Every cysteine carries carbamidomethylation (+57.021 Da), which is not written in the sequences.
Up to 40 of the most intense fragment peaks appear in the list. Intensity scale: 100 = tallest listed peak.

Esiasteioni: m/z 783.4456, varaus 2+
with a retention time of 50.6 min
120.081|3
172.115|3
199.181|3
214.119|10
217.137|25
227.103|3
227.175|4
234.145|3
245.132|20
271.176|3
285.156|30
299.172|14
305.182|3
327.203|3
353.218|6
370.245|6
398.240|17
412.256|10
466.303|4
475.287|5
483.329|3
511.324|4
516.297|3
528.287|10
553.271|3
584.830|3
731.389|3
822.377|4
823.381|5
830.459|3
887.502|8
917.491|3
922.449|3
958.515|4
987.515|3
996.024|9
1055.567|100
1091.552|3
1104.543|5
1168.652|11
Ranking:
  VNALLPGAVNTPMLR [near certain]
Modified residues: none | Calculated monoisotopic mass: 1564.8759 Da | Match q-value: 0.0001 | Organism: Synechocystis sp. | Precursor neutral mass: 1564.877 Da | Order not fixed by the main ion series: V1-N2, G7-A8, N10-T11, P12-R15
Fragment matches: y4 = 516.297 | y6 +NT = 731.389 | y7 +V = 830.459 | y9 +GA = 958.515 | y10 +P = 1055.567 | y10^2+ = 528.287 | y11 +L = 1168.652 | y11^2+ = 584.830 | b2 +VN = 214.119 | b3 +A = 285.156 | b4 +L = 398.240 | b5 +L = 511.324 | y2-17 = 271.176 | a4 = 370.245 | a5 = 483.329 | int(LL-28) = 199.181 | int(ML-28) = 217.137 | int(LL) = 227.175 | int(ML) = 245.132 | int(NAL) = 299.172 | int(NALL) = 412.256

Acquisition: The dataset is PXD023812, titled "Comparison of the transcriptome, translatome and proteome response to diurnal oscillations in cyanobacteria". The specimen is from Synechocystis sp. PCC 6803 substr. GT-I. The sample: strain: PCC 6803 substrain GT-I; material: cells; medium: BG-11; setting: turbidostat photobioreactor, artificial day-night light regime, 7% CO2. Cleavage enzyme: trypsin. Instrument used: Q Exactive HF. Fragmentation used: HCD.